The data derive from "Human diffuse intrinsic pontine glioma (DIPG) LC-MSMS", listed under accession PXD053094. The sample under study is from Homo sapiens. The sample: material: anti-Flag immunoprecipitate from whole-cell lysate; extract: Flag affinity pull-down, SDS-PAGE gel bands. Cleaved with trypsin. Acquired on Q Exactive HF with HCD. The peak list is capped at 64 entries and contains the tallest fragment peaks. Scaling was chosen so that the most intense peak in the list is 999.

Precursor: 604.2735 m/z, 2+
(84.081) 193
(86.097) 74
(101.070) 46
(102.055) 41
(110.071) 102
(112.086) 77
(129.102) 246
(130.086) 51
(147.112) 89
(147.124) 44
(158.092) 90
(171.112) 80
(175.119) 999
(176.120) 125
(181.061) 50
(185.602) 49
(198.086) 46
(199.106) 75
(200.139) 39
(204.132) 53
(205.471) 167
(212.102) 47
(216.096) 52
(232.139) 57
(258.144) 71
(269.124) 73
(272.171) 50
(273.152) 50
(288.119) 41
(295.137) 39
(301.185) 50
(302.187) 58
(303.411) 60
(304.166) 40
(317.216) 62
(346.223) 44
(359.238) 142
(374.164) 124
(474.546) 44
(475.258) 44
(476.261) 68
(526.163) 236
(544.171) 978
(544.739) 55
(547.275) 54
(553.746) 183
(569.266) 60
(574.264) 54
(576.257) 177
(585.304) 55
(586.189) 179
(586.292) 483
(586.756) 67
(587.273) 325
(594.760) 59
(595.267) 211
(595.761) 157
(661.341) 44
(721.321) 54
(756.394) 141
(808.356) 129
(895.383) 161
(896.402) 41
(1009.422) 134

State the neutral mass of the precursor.
1206.532 Da = 2 × (m/z − 1.00728).

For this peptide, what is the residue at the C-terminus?
Arginine, R.

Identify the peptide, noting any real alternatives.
{"TPNSSC[+71.0371]STPSR": "probable, 90%"}

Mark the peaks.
{"y1": 175.119, "y5": 547.275, "y6": 721.321, "y7": 808.356, "y8": 895.383, "y9": 1009.422, "y10++": 553.746, "b2": 199.106, "y1-NH3": 158.092, "y10-H2O++": 544.739, "b3-H2O": 295.137, "a2": 171.112, "precursor-H2O++": 595.267, "precursor-NH3++": 595.761, "imm. R-NH3": 112.086}